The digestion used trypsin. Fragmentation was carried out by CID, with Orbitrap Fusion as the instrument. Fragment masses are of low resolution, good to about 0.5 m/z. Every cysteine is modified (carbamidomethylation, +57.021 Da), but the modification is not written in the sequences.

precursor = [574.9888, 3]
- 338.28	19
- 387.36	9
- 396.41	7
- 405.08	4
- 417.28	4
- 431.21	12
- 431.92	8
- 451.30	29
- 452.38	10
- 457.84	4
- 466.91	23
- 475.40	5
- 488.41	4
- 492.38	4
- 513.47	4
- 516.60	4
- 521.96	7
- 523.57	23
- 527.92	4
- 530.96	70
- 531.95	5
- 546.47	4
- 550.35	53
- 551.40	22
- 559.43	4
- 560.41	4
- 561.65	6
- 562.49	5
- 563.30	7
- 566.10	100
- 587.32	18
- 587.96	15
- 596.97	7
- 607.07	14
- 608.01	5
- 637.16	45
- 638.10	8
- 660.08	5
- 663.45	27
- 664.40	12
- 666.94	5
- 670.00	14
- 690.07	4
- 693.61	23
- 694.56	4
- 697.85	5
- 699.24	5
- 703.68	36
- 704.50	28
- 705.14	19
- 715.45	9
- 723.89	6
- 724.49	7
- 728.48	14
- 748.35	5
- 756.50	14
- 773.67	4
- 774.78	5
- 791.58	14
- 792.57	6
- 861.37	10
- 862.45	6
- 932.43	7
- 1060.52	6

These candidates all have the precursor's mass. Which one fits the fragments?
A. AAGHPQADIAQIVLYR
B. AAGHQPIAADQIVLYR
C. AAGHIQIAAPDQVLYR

A = AAGHPQADIAQIVLYR. Matched fragment ions of the b and y series: 20 for A, 15 for B and 10 for C.

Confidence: near certain, 99%
Identified fragments: b11^2 530.96; y4 550.35; b13^2 637.16; y3 451.30; y5 663.45; b14^2 693.61; b10^2 466.91; y4 isotope 551.40; y2 338.28; b12^2 587.32; y6 791.58; b9^2 431.21; y5 isotope 664.40; y3 isotope 452.38; b9 861.37; b10 932.43; y6 isotope 792.57; b11 1060.52; b8 748.35; y8^2 488.41